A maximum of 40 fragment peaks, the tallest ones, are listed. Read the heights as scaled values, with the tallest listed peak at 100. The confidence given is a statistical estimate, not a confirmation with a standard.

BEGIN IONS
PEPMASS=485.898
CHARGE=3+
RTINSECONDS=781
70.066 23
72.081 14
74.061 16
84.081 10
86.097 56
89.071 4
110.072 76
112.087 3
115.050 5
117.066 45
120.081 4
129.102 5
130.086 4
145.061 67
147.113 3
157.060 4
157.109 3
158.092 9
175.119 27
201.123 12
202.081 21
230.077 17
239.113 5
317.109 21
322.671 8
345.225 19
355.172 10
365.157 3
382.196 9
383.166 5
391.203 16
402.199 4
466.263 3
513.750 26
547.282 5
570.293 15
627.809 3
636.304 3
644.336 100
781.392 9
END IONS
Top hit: SGGDLGSTHPSDAVR [secure, 99%]
PTMs: none
Calculated mass: 1454.6750 Da
Bonds covered: 9 of 14
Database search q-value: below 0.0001
Source protein: Zinc metalloprotease (CCNA_00921, A0A0H3C6T5)
Position in protein: 224-238
Protein's organism: Caulobacter vibrioides
Order not shown by the fragments: S1-G2, G6-T8, S11-D12, A13-V14
Fragment matches: 175.12 -> y1 +R, 345.23 -> y3 +AV, 547.28 -> y5 +SD, 644.34 -> y6 +P, 322.67 -> y6²⁺, 781.39 -> y7 +H, 391.20 -> y7²⁺, 513.75 -> y10²⁺ +GST, 570.29 -> y11²⁺ +L, 627.81 -> y12²⁺ +D, 145.06 -> b2 +SG, 202.08 -> b3 +G, 317.11 -> b4 +D, 157.11 -> y1-H2O, 158.09 -> y1-NH3, 382.20 -> y7-H2O²⁺, 117.07 -> a2, 115.05 -> int GG, 230.08 -> int GGD, 239.11 -> int TH, 383.17 -> int GSTH, 70.07 -> Imm-P, 72.08 -> Imm-V, 74.06 -> Imm-T, 86.10 -> Imm-L/I, 110.07 -> Imm-H, 112.09 -> Imm-R-NH3

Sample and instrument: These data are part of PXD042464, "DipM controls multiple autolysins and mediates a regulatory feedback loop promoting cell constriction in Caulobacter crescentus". The sample is from Caulobacter vibrioides. Sample details: strain: NA1000 derivative; material: cells; extract: anti-FLAG co-immunoprecipitation after formaldehyde crosslinking. The digesting enzyme was trypsin. Instrument and fragmentation method: Q Exactive Plus, HCD.